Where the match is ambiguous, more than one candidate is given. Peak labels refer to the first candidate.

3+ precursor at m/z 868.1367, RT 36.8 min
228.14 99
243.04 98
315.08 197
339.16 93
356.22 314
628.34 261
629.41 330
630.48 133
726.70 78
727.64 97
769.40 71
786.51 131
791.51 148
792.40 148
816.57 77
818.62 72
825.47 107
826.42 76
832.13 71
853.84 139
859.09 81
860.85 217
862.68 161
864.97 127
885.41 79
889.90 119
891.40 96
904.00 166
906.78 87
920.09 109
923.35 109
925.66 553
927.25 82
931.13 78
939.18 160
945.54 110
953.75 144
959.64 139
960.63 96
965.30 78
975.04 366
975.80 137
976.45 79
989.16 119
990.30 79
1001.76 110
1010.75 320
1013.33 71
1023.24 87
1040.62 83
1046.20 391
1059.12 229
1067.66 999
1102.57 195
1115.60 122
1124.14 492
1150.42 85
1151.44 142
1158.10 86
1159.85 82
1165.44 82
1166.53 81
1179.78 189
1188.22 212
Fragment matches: none
Peptide call: unassigned

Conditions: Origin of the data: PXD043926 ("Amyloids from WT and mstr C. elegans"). The material is from Caenorhabditis elegans. Sample conditions: strain: N2; genotype: wild type; material: whole worms; time: young adult; extract: amyloid enrichment (water-recovered, NaCl-precipitated insoluble fraction). For digestion, trypsin was used. Recorded with HCD fragmentation (instrument: Orbitrap Fusion Lumos). Low-resolution MS/MS; allow 0.5 m/z on fragment masses.